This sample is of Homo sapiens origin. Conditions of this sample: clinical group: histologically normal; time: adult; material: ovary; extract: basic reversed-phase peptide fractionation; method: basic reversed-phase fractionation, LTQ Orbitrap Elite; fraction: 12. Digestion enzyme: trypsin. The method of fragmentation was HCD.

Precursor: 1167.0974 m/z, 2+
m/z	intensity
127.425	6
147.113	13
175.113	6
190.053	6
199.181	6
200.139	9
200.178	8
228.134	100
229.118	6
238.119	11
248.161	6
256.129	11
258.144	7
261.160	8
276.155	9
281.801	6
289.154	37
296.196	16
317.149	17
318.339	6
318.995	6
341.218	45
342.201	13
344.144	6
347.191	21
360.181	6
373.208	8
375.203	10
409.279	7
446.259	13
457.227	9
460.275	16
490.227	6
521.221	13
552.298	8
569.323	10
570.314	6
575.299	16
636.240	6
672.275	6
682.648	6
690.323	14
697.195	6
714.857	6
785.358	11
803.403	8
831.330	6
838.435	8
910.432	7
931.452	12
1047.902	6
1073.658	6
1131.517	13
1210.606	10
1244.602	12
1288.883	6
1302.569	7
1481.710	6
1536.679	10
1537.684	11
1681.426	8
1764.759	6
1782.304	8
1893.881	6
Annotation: 147.113: y1 +K, 276.155: y2 +E, 347.191: y3 +A, 460.275: y4 +I, 575.299: y5 +N(+0.98), 690.323: y6 +D, 803.403: y7 +L, 228.134: b2 +LN, 341.218: b3 +L, 569.323: b5 +LD, 258.144: y2-H2O, 931.452: y16-H2O^2, 552.298: b5-NH3, 200.139: a2, 342.201: LLD internal, 344.144: DLD internal, 457.227: LDLD internal, 521.221: LDYE internal
Shortlist:
* LNLLDLDYELAEQLDN(+0.98)IAEK (prob. 0.90)
Calculated monoisotopic mass: 2332.1686 Da; Error: +5.0 ppm; Intensity explained: 46%; Cleavages seen: 10 of 19; Taxon: Homo sapiens; Precursor neutral mass: 2332.180 Da; Stretches of unproven order: L1-N2, L4-D5, L6-Q13